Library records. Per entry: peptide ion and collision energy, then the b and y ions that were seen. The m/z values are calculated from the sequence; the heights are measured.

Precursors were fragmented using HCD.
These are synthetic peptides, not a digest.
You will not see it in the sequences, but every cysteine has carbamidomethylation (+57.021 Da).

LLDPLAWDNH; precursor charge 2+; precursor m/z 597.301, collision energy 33
156.077(1600) y1
227.175(4900) b2
270.120(2900) y2
342.202(4299) b3
385.147(3201) y3
426.704(3999) y7(2+)
439.255(700) b4
484.217(800) y8(2+)
571.226(5698) y4
642.263(8599) y5
852.400(10000) y7
967.427(5400) y8

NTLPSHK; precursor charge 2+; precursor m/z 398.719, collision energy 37
147.113(1300) y1
216.098(3701) b2
234.632(600) y4(2+)
284.172(6499) y2
329.182(300) b3
371.204(3201) y3
468.257(10000) y4
581.341(1899) y5
682.388(300) y6

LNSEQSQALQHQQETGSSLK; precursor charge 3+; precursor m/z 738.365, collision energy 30
147.113(700) y1
228.134(3701) b2
260.197(400) y2
315.166(900) b3
347.229(300) y3
434.261(200) y4
444.209(300) b4
491.282(700) y5
557.778(1200) y10(2+)
592.330(1000) y6
621.807(600) y11(2+)
678.349(1400) y12(2+)
713.868(3000) y13(2+)
721.373(900) y7
777.897(1100) y14(2+)
821.413(6899) y15(2+)
849.431(900) y8
858.395(100) b8
885.442(3601) y16(2+)
949.964(2600) y17(2+)
977.490(1400) y9
993.480(10000) y18(2+)
1050.501(2700) y19(2+)
1114.549(2100) y10
1242.607(1100) y11
1355.691(600) y12
1426.729(500) y13

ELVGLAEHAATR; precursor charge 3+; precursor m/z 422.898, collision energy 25
175.119(100) y1
243.134(600) b2
278.154(1000) y5(2+)
342.675(400) y6(2+)
347.204(400) y3
378.193(3301) y7(2+)
418.241(900) y4
434.735(1300) y8(2+)
463.246(10000) y9(2+)
512.780(3701) y10(2+)
555.300(1000) y5
569.322(100) y11(2+)
684.342(500) y6
755.379(800) y7

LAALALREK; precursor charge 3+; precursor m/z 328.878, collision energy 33
147.113(200) y1
185.128(2100) b2
256.166(700) b3
276.155(200) y2
308.692(500) y5(2+)
365.235(800) y6(2+)
400.753(200) y7(2+)
432.257(800) y3
545.341(3301) y4
616.378(10000) y5
729.462(3000) y6
800.499(600) y7

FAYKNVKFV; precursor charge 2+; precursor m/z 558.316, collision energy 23
219.113(2300) b2
265.155(7300) y2
382.176(800) b3
393.250(1000) y3
426.242(2000) b7(2+)
449.263(2100) y7(2+)
484.782(1200) y8(2+)
499.777(10000) b8(2+)
510.271(400) b4
606.361(800) y5
624.314(700) b5
723.382(3501) b6
734.456(1000) y6
851.477(5098) b7
897.519(3101) y7
968.556(600) y8

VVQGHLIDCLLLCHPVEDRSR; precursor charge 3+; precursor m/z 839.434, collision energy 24
418.252(1667) y3
634.367(1667) b6
827.911(6667) y13(2+)
862.478(1667) b8
885.425(5000) y14(2+)
941.967(10000) y15(2+)
998.509(6667) y16(2+)
1067.038(3333) y17(2+)
1095.549(10000) y18(2+)
1159.578(6667) y19(2+)

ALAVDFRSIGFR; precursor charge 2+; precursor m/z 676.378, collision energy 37
175.119(2375) y1
185.128(4250) b2
256.166(2625) b3
322.187(250) y2
368.217(250) y6(2+)
379.209(625) y3
441.751(10000) y7(2+)
492.293(375) y4
499.264(375) y8(2+)
548.799(250) y9(2+)
579.325(1625) y5
584.317(500) y10(2+)
640.859(250) y11(2+)
773.430(250) b7
997.521(125) y8
1030.568(250) b10
1177.636(250) b11

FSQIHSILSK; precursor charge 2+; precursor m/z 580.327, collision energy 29
147.113(2900) y1
234.145(5200) y2
235.108(1801) b2
342.706(600) y6(2+)
347.229(1801) y3
363.166(3201) b3
399.248(200) y7(2+)
460.313(1200) y4
463.277(1801) y8(2+)
476.250(800) b4
506.793(8999) y9(2+)
547.345(4900) y5
613.309(1600) b5
684.404(10000) y6
700.341(1500) b6
797.488(5498) y7
813.425(1600) b7
925.547(2400) y8
926.509(3201) b8
1012.579(1400) y9
1013.541(1400) b9

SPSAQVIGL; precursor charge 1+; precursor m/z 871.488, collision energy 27
185.092(200) b2
272.124(200) b3
302.207(200) y3
343.161(500) b4
401.276(100) y4
471.220(3799) b5
529.334(500) y5
570.288(10000) b6
600.372(100) y6
683.372(6602) b7
740.394(1300) b8
784.456(100) y8

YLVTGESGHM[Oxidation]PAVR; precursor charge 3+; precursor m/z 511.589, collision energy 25
175.119(200) y1
277.155(2800) b2
376.223(300) b3
435.716(400) y8(2+)
442.277(600) y4
500.237(100) y9(2+)
528.748(1801) y10(2+)
579.272(5400) y11(2+)
589.313(300) y5
628.806(10000) y12(2+)
685.348(1100) y13(2+)
726.372(100) y6
783.393(100) y7
870.425(200) y8
1056.489(100) y10

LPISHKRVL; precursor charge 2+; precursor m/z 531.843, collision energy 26
211.144(1100) b2
324.228(300) b3
326.716(200) y5(2+)
370.232(500) y6(2+)
387.271(400) y3
416.761(700) b7(2+)
426.774(1100) y7(2+)
466.295(900) b8(2+)
475.301(10000) y8(2+)
515.366(700) y4
548.319(400) b5
652.425(1000) y5
676.414(300) b6
739.457(2800) y6
852.541(1801) y7
949.594(700) y8